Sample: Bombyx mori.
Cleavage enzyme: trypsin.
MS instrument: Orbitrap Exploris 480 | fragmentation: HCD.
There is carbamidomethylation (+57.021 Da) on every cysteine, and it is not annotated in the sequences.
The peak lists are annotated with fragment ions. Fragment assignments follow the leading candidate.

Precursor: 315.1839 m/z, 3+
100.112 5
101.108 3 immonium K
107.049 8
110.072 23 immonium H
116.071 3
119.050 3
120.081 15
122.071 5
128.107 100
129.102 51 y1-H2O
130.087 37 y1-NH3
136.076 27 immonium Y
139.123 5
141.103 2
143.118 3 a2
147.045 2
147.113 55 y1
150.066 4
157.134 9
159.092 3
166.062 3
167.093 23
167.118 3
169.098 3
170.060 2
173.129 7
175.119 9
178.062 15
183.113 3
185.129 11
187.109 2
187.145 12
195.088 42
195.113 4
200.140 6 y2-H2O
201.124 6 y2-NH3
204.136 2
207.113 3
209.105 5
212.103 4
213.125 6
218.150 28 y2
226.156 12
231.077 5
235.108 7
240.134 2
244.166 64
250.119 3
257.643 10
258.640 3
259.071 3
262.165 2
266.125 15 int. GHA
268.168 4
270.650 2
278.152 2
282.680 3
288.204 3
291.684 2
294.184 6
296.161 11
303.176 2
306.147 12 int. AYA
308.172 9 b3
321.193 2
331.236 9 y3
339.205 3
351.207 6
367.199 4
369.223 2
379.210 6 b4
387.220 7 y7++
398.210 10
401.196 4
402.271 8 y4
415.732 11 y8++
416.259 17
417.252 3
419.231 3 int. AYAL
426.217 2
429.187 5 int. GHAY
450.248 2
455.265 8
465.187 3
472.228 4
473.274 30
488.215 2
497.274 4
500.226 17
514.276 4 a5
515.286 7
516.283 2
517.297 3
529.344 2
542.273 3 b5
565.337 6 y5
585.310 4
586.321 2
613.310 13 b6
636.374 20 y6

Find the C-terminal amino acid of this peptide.
It is lysine (K).

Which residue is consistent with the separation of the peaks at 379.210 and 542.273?
They sit 163.063 apart, and that matches tyrosine (Y) (residue mass 163.063).

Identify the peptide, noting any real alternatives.
IGHAYALAK [very high]

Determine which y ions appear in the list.
y1, y2, y3, y4, y5, y6, y7 and y8.

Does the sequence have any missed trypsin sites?
No.

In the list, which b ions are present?
b3, b4, b5 and b6.

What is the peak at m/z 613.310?
Peak m/z 613.310 -> b6: the first 6 residues (IGHAYA), charge 1+.